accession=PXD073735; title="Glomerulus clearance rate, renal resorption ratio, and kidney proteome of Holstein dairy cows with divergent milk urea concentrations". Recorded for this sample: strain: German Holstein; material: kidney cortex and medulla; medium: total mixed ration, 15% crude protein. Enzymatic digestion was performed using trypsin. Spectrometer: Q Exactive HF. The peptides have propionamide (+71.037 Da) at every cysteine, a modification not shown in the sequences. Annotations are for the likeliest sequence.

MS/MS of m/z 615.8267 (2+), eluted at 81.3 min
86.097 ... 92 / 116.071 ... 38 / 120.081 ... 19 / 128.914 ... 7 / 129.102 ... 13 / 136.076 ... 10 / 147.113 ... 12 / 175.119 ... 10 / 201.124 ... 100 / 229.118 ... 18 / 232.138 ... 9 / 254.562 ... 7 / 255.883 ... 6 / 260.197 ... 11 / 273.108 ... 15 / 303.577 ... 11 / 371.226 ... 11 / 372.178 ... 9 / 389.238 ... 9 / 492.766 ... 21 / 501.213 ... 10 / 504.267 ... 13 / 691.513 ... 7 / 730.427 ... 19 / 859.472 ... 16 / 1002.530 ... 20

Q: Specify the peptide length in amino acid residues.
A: Peptide length = 10 residues.

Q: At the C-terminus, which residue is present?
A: K, that is, lysine.

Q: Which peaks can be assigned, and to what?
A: 147.113 is y1, 260.197 is y2, 389.238 is y3, 504.267 is y4, 730.427 is y6, 859.472 is y7, 1002.530 is y8, 229.118 is b2, 372.178 is b3, 501.213 is b4, 129.102 is y1-H2O, 371.226 is y3-H2O, 492.766 is y8-H2O++, 201.124 is a2, 273.108 is E(+14.02)E internal, 86.097 is imm. L/I

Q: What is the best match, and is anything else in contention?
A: DIE(+14.02)EIIDELK [fairly high, 90%]

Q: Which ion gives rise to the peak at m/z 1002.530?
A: m/z 1002.530 is labelled y8, which refers to the last 8 residues (EEIIDELK), charge 1+.

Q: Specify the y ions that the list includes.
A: y1, y2, y3, y4, y6, y7 and y8.

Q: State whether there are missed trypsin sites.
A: The peptide contains none.

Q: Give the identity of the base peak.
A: That's a2 at m/z 201.124, in other words the first 2 residues (DI), charge 1+, minus CO.